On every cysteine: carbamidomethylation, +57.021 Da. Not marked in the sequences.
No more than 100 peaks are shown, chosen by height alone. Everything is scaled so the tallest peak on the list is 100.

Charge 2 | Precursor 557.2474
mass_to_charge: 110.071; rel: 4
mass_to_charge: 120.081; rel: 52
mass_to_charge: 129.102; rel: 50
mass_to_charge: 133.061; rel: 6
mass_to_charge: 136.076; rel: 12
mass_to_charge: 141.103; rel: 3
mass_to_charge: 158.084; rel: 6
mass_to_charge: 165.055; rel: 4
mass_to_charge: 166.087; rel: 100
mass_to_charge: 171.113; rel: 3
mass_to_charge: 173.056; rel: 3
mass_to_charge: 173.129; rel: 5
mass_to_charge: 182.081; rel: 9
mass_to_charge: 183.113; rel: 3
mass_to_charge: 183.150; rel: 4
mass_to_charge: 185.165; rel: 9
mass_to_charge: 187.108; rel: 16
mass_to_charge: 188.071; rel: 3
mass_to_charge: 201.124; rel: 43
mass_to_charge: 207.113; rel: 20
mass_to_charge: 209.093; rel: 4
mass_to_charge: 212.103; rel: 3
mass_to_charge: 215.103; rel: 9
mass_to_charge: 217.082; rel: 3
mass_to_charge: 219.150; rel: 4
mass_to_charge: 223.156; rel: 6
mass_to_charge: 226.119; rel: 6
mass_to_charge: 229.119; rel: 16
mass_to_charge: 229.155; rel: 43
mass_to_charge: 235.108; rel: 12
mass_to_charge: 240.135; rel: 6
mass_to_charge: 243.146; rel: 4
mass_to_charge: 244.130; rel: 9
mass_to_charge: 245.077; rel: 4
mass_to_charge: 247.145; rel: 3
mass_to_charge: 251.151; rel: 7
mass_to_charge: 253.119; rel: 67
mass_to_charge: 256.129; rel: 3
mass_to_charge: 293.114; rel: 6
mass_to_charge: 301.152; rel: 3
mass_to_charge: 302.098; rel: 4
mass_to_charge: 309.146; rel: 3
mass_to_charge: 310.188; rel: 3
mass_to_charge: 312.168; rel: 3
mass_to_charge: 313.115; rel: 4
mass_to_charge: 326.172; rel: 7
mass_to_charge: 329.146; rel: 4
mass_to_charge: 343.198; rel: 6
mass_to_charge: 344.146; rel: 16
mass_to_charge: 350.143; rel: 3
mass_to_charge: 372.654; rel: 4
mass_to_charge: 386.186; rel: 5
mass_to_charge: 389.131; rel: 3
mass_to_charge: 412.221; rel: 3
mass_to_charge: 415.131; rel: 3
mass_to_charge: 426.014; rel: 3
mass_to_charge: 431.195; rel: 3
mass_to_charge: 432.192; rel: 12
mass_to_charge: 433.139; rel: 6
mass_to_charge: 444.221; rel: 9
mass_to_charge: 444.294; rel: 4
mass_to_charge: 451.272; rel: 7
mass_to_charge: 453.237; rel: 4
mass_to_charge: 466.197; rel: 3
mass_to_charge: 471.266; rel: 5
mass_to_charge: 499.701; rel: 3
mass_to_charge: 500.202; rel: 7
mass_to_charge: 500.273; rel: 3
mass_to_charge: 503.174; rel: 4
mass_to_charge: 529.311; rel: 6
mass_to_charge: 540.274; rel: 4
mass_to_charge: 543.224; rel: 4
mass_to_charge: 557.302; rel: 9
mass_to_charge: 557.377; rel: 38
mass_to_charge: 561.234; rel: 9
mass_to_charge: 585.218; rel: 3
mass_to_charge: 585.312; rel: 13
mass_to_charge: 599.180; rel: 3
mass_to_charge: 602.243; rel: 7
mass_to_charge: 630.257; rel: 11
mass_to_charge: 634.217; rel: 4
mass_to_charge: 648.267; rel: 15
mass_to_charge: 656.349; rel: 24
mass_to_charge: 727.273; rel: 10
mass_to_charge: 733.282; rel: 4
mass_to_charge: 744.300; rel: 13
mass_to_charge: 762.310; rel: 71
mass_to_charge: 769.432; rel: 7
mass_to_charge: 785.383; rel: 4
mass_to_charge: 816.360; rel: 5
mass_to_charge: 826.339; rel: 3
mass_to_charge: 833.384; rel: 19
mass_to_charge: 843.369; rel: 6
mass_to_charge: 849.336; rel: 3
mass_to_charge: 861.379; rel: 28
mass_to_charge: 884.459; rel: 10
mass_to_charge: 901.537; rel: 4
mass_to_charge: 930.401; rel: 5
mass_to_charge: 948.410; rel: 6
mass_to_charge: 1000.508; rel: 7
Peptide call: KMGDESNVSF
Probability correct: 0.99
Monoisotopic mass: 1112.4808 Da
Intensity explained: 45%
Bonds covered: 6 of 9
Source protein: Small ribosomal subunit protein mS31 (mrps-31, Q09261)
Position in protein: 297-306
Organism: Caenorhabditis elegans
Order not shown by the fragments: K1-D4
Annotation: 120.081 (imm. F), 166.087 (y1), 173.056 (internal-GD), 187.108 (internal-VS), 217.082 (internal-ES), 235.108 (y2-H2O), 245.077 (internal-DE), 253.119 (y2), 301.152 (internal-SNV), 302.098 (internal-GDE), 372.654 (b7-H2O++), 389.131 (internal-GDES), 431.195 (b8++), 432.192 (b4), 433.139 (internal-MGDE), 466.197 (b9-NH3++), 543.224 (b5-H2O), 561.234 (b5), 630.257 (b6-H2O), 648.267 (b6), 744.300 (b7-H2O), 762.310 (b7), 833.384 (a8), 843.369 (b8-H2O), 861.379 (b8), 930.401 (b9-H2O), 948.410 (b9)

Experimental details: Sample organism: Caenorhabditis elegans. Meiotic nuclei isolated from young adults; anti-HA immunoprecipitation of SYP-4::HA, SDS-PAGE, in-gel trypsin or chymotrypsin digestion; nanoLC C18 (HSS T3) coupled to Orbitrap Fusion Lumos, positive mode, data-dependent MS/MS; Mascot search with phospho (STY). Conditions of this sample: strain: syp-4::ha(ie29); gfp::cosa-1(meIs8); genotype: HA-tagged SYP-4, GFP-tagged COSA-1; material: meiotic nuclei from germline; time: young adult (48 hours after L1); medium: peptone-enriched nematode growth medium with E. coli OP50; treatment: bait: anti-HA antibody (SYP-4::HA); extract: anti-HA immunoprecipitation, in-gel digestion. The digest was prepared with chymotrypsin.